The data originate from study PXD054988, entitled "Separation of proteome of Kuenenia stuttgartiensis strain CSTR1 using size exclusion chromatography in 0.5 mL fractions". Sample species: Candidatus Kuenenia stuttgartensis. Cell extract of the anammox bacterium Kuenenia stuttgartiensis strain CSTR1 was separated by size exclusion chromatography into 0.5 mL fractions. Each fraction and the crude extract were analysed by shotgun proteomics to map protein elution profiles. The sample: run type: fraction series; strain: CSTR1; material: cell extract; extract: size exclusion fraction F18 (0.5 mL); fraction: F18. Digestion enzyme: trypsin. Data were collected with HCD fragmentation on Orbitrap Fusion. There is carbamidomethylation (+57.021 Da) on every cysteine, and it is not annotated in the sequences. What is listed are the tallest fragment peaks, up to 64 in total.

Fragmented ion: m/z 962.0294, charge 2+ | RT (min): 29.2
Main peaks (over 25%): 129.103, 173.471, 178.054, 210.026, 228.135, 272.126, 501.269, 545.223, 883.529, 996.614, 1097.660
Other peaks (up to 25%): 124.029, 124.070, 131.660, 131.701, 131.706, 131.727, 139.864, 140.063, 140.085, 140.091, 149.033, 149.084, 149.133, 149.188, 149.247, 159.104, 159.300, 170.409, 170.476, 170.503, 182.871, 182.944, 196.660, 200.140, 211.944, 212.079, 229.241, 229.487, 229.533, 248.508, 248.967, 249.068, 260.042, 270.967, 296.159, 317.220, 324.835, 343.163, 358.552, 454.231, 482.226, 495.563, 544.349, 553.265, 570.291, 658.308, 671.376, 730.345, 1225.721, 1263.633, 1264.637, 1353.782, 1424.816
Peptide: DGVLNAQQTLPIENIAVK
Assignment confidence: 0.99
PTMs: none
Error: -1.6 ppm
Share of listed intensity explained: 30%
Residues the ladder does not order: D1-V3, L4-N5, P11-E13, N14-I15, A16-K18
Ions assigned:
y1-18: 129.10
b3: 272.13
y3: 317.22
internal PIEN: 454.23
b5-17: 482.23
y5: 544.35
b6-17: 553.27
b6: 570.29
y8: 883.53
y9: 996.61
y10: 1097.66
y11: 1225.72
y12: 1353.78
y13: 1424.82